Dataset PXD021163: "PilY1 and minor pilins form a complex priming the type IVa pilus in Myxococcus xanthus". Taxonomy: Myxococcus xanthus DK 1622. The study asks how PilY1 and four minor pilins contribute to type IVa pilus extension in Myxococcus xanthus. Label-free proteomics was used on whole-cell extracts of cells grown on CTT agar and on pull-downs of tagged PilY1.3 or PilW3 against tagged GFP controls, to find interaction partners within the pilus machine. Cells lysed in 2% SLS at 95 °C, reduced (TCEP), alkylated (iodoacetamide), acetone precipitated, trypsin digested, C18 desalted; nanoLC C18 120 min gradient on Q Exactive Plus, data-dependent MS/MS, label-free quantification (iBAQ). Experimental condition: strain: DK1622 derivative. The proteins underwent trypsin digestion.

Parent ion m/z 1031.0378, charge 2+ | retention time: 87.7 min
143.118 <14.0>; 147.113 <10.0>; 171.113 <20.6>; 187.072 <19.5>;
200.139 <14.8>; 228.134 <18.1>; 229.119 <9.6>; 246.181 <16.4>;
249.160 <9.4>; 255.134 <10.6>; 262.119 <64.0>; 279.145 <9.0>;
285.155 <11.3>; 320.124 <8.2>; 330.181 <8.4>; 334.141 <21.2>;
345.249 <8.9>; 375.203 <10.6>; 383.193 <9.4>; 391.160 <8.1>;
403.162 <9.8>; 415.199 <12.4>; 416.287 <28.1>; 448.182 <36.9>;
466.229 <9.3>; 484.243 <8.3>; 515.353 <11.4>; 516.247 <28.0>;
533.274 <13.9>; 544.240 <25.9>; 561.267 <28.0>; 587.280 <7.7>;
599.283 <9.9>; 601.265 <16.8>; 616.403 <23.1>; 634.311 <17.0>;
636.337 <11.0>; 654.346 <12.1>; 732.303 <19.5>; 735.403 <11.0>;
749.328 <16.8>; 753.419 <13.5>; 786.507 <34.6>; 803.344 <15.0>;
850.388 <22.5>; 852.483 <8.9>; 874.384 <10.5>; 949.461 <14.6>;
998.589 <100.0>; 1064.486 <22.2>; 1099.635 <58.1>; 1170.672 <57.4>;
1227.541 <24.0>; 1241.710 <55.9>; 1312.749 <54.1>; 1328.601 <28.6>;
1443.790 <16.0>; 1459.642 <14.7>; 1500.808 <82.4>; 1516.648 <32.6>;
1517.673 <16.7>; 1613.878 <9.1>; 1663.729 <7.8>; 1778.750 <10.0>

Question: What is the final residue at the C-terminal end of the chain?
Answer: It is lysine (K).

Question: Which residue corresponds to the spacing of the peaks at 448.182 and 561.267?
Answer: The observed gap, 113.085, agrees with the residue mass of leucine or isoleucine (L/I), 113.084.

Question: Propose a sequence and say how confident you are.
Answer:
* GEFNIGMAAATPDGLTVAVVK, 0.99

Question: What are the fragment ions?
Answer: y1 (147.113) | b2 (187.072) | int. NI-CO (200.139) | int. NI (228.134) | y2 (246.181) | int. FN (262.119) | int. NIG (285.155) | b3 (334.141) | y3 (345.249) | int. FNI (375.203) | int. PDGL (383.193) | int. EFN (391.160) | y4 (416.287) | b4 (448.182) | int. PDGLT (484.243) | y5 (515.353) | a5 (533.274) | b5-NH3 (544.240) | b5 (561.267) | b6-NH3 (601.265) | y6 (616.403) | b7-NH3 (732.303) | b7 (749.328) | y8 (786.507) | b8-NH3 (803.344) | b9-NH3 (874.384) | y10 (998.589) | y11 (1099.635) | y12 (1170.672) | y13 (1241.710) | y14 (1312.749) | y15 (1443.790) | y16 (1500.808)
Further peaks fit a co-eluting peptide: GILDFGMTYDVTDATTGER [z=2] - b2 (171.113) | y6 (634.311) | y8 (850.388) | y9 (949.461) | y10 (1064.486) | y11 (1227.541) | y12 (1328.601) | y13 (1459.642) | y14 (1516.648) | y15 (1663.729) | y16 (1778.750)